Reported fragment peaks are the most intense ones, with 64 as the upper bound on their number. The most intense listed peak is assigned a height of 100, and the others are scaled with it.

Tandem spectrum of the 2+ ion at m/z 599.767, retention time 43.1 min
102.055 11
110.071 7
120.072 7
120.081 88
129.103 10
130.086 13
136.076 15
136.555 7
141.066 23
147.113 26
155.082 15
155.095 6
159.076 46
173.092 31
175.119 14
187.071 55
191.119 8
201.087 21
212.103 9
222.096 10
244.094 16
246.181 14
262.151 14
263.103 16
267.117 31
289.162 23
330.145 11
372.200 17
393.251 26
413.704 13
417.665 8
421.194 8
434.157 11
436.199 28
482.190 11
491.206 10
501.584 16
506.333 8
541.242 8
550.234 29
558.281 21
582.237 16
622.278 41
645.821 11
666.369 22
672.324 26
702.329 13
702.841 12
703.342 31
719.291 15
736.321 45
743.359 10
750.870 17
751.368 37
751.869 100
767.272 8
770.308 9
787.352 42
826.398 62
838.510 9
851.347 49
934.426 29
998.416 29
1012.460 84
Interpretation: GEGEC[Carbamidomethyl]C[Carbamidomethyl]LFVK
Confidence: 0.99
Theoretical neutral mass: 1197.5158 Da
Share of listed intensity explained: 35%
Bond coverage: 8 of 9
Taxon: Toxoplasma gondii
Peak identities: 120.081 [immonium F], 1012.460 [y(8)], 826.398 [y(6)], 187.071 [b(2)], 159.076 [a(2)], 147.113 [y(1)], 393.251 [y(3)], 666.369 [y(5)], 244.094 [b(3)], 246.181 [y(2)], 413.704 [y(6) 2+], 130.086 [y(1)-NH3], 102.055 [immonium E], 434.157 [internal C[Carbamidomethyl]C[Carbamidomethyl]L], 129.103 [y(1)-H2O], 506.333 [y(4)], 421.194 [internal C[Carbamidomethyl]LF]
Likely co-fragmented peptide: EAFDNWM[Oxidation]NR (2+, m/z 599.75): 175.119 [y(1)], 201.087 [b(2)], 289.162 [y(2)], 436.199 [y(3)], 622.278 [y(4)], 736.321 [y(5)], 851.347 [y(6)], 998.416 [y(7)]

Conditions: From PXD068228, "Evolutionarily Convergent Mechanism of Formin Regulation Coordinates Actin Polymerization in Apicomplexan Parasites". Organism of origin: Toxoplasma gondii ME49. Sample conditions: strain: ME49; extract: in-gel tryptic digest. The protein sample was treated with trypsin for digestion. Instrument used: Orbitrap Eclipse.